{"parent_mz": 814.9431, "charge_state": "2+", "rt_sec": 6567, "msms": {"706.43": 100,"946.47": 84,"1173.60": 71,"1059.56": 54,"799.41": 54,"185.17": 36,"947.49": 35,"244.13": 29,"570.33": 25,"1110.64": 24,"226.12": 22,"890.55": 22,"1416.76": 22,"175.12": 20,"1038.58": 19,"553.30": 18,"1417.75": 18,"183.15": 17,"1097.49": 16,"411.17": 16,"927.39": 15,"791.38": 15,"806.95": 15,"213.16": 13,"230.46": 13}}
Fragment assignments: [(175.12, "y1"), (799.41, "y6"), (946.47, "y7"), (1059.56, "y8"), (1173.60, "y9"), (213.16, "b2"), (570.33, "b5"), (553.30, "b5-17"), (185.17, "a2"), (244.13, "int DK")]
Possible identities:
1. LVDKNIFSFYLNR	0.99
PTMs: none; Elemental formula: C77H117N19O20; Error: -0.4 ppm; Share of listed intensity explained: 52%; Backbone bonds with an ion: 6 of 12; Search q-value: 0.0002; Order taken from the database: L1-V2, D3-K4, S8-N12

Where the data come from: Material from Mus musculus was analysed. Enzymatic digestion was performed using trypsin. Spectra from Orbitrap Exploris 480, fragmentation method HCD.